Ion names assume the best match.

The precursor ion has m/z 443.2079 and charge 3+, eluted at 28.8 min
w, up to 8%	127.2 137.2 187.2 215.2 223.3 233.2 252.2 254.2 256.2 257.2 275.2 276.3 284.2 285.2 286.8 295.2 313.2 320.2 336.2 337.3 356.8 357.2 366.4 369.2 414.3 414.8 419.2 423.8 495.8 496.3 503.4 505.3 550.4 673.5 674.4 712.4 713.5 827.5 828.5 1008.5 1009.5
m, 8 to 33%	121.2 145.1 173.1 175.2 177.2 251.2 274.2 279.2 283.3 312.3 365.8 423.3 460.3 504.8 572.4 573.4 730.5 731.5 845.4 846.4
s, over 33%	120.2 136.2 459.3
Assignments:
| m/z | ion |
|---|---|
| 120.2 | immonium F |
| 136.2 | immonium Y |
| 145.1 | a2 |
| 173.1 | b2 |
| 175.2 | y1 |
| 286.8 | y4^2 |
| 295.2 | y2-17 |
| 312.3 | y2 |
| 320.2 | b3 |
| 365.8 | y6^2 |
| 423.3 | y7^2 |
| 459.3 | y3 |
| 460.3 | y3 13C |
| 504.8 | y8^2 |
| 572.4 | y4 |
| 573.4 | y4 13C |
| 673.5 | y5 |
| 674.4 | y5 13C |
| 712.4 | y6-18 |
| 713.5 | y6-17 |
| 730.5 | y6 |
| 731.5 | y6 13C |
| 827.5 | y7-18 |
| 828.5 | y7-17 |
| 845.4 | y7 |
| 846.4 | y7 13C |
| 1008.5 | y8 |
Leading candidate: DGFYDGTLFHR - very strong
Chemical formula: C61H82N16O18; Calculated mass: 1326.5993 Da; Mass error: +1.9 ppm; Source protein: peptidylprolyl isomerase (Nmar_1740, A9A2V9); Location: 35-45; Taxon: Nitrosopumilus maritimus; Neutral mass: 1326.602 Da

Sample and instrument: Source species: Nitrosopumilus maritimus SCM1. Recorded for this sample: strain: SCM1; material: whole cells; medium: trace metal clean medium with 1 mM ammonia. The sample was digested using trypsin. Tandem mass spectra were obtained on Orbitrap Fusion. Fragments were measured at unit resolution, so match them within 0.5 m/z.